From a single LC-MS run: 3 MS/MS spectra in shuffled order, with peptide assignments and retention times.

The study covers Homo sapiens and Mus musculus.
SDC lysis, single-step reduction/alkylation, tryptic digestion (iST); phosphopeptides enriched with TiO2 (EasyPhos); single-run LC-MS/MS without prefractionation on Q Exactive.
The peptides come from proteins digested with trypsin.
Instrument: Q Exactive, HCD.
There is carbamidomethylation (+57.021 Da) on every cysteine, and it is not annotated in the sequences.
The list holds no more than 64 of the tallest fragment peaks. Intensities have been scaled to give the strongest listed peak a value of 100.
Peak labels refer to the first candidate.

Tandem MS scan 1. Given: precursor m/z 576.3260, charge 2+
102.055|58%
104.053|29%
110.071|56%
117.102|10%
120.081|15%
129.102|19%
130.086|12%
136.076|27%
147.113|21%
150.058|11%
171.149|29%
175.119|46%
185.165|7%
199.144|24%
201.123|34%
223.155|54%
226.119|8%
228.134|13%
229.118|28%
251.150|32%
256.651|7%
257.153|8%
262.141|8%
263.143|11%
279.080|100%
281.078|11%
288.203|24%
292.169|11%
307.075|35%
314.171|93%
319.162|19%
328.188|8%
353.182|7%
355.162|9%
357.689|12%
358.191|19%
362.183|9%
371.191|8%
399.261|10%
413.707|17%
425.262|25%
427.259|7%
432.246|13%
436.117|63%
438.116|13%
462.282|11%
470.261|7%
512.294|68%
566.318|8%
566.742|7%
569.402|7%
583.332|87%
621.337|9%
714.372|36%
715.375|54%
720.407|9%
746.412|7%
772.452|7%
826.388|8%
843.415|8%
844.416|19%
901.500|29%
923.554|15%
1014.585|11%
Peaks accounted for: y(1) (147.11), y(2) (262.14), y(3) (319.16), y(4) (432.25), y(7) (772.45), y(8) (901.50), y(9) (1014.59), b(2) (251.15), b(5) (621.34), b(6) (720.41), y(1)-H2O (129.10), y(1)-NH3 (130.09), y(5)-H2O^2+ (257.15), b(3)-H2O (362.18), a(2) (223.16), int(EIQ-H2O) (353.18), int(EIQ) (371.19), int(EIQV) (470.26), imm(E) (102.06), imm(H) (110.07)
Putative IDs:
1. HIEIQVLGDK | very strong
tR = 62.5 min

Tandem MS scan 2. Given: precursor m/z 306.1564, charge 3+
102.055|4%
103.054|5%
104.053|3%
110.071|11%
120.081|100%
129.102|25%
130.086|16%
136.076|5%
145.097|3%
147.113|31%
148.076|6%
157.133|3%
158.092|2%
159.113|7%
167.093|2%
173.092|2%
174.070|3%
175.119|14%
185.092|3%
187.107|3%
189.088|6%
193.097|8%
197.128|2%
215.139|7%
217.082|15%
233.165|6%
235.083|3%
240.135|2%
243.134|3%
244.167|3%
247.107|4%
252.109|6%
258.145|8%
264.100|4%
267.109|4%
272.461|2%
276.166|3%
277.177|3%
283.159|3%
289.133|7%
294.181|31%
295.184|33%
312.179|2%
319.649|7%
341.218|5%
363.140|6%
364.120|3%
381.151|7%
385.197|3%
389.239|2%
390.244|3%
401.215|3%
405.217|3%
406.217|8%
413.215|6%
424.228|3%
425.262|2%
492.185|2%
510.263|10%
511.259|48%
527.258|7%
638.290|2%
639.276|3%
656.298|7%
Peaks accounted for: y(1) (147.11), y(3) (413.22), y(4) (527.26), y(5) (656.30), y(6)^2+ (385.20), y(1)-H2O (129.10), y(1)-NH3 (130.09), y(2)-H2O (258.15), y(5)-H2O (638.29), y(5)-NH3 (639.28), y(5)-H2O^2+ (319.65), a(2) (233.17), int(ENH-H2O) (363.14), int(ENH) (381.15), imm(E) (102.06), imm(H) (110.07), imm(F) (120.08)
Putative IDs:
1. FLENHEK | very strong
tR = 17.2 min

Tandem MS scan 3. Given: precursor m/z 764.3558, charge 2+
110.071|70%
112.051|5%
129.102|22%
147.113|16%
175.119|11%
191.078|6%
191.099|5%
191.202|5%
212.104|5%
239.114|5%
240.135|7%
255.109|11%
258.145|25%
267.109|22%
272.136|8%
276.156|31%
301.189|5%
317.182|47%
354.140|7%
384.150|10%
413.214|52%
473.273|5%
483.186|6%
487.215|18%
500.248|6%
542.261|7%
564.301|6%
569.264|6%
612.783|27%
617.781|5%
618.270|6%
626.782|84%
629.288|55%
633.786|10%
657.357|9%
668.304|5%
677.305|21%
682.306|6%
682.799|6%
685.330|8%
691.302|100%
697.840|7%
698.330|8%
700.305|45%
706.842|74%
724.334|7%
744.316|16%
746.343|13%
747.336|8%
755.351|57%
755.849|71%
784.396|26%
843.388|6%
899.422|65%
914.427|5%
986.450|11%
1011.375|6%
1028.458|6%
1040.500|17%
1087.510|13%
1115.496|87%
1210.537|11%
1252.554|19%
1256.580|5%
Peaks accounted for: y(1) (147.11), y(2) (276.16), y(3) (413.21), y(4) (542.26), y(5) (629.29), y(6) (744.32), y(7) (843.39), y(8) (914.43), y(9) (1028.46), y(11) (1256.58), y(12)^2+ (706.84), b(2) (272.14), b(4) (500.25), b(6) (685.33), b(7) (784.40), b(8) (899.42), b(9) (986.45), b(10) (1115.50), b(11) (1252.55), b(11)^2+ (626.78), b(12)^2+ (691.30), y(1)-H2O (129.10), y(2)-H2O (258.15), y(12)-H2O^2+ (697.84), y(12)-NH3^2+ (698.33), b(2)-NH3 (255.11), b(3)-NH3 (384.15), b(6)-NH3 (668.30), b(11)-H2O^2+ (617.78), b(11)-NH3^2+ (618.27), p-H2O^2+ (755.35), p-NH3^2+ (755.85), int(EH-CO) (239.11), int(EH) (267.11), int(SEH) (354.14), int(SEHE) (483.19), imm(H) (110.07)
Putative IDs:
1. DREVNAVDSEHEK | very strong
tR = 15.6 min